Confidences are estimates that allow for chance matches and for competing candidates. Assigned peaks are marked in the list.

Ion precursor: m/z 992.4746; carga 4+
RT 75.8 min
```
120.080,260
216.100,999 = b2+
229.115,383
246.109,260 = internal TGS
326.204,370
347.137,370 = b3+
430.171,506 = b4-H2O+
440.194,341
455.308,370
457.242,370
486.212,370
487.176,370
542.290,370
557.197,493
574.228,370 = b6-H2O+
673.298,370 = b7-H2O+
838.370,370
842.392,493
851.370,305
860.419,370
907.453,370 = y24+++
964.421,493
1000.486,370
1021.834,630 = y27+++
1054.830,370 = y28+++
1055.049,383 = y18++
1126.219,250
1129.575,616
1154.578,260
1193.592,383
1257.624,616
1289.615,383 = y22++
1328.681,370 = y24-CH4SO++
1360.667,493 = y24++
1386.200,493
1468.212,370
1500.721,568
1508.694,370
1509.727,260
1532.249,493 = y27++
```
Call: SQMTGSVNVEVDAAPQEDLNRVM(ox)SEIREQYEGVAAK (0.60) or something else (0.40)
Observed mass: 3965.869 Da

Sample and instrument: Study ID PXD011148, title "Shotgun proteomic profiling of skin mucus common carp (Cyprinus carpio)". Derived from Cyprinus carpio. Recorded for this sample: material: skin mucus; treatment: Ichthyophthirius multifiliis exposure by cohabitation; time: 9 days post-exposure; group: exposed 9 days. The protein sample was treated with trypsin for digestion. Tandem mass spectra were obtained on TripleTOF 5600.